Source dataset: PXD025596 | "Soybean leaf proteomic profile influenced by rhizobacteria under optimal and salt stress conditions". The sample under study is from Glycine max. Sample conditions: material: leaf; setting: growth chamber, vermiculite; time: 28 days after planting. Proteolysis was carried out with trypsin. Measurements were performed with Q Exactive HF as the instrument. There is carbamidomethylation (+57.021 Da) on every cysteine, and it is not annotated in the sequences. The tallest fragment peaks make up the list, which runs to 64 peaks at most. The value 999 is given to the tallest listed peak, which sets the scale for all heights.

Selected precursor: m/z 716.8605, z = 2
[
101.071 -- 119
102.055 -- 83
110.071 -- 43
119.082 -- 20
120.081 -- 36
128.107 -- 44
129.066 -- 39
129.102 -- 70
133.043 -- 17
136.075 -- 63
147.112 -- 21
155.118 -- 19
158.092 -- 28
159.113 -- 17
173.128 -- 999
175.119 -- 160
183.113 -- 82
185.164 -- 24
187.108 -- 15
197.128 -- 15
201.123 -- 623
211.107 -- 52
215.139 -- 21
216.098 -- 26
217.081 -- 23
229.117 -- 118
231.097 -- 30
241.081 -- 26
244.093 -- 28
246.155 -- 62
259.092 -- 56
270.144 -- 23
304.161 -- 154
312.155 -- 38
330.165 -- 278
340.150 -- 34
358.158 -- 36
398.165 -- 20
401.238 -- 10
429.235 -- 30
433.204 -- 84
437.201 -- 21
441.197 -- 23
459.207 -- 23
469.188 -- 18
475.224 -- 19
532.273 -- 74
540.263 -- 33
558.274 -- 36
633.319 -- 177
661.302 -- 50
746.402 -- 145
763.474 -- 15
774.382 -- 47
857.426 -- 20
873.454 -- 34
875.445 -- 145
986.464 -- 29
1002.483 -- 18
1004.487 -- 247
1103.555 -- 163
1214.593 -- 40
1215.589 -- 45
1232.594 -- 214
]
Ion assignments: {"175.119": "y1", "304.161": "y2", "433.204": "y3", "532.273": "y4", "633.319": "y5", "746.402": "y6", "875.445": "y7", "1004.487": "y8", "1103.555": "y9", "1232.594": "y10", "201.123": "b2", "330.165": "b3", "429.235": "b4", "558.274": "b5", "158.092": "y1-NH3", "857.426": "y7-H2O", "1214.593": "y10-H2O", "183.113": "b2-H2O", "312.155": "b3-H2O", "540.263": "b5-H2O", "173.128": "a2", "401.238": "a4", "197.128": "int. LT-H2O", "211.107": "int. VE-H2O", "215.139": "int. LT", "229.117": "int. VE", "231.097": "int. EE-CO", "241.081": "int. EE-H2O", "259.092": "int. EE", "340.150": "int. EVE-H2O", "358.158": "int. EVE", "459.207": "int. TVEE", "102.055": "imm E", "1215.589": "y10-H2O iso1"}
Best match: TVEVEELTVEER
Estimated probability: 99%
Other candidates: none
Mods: none
Theoretical neutral mass: 1431.7093 Da
Precursor error: -2.0 ppm
Share of listed intensity explained: 81%
Cleavages seen: 10 of 11
Probable second peptide in the scan: AGSDTEVLWNDAR (2+), giving b2 129.066, b3 216.098, y2 246.155, y4 475.224, y5 661.302, y6 774.382, y7 873.454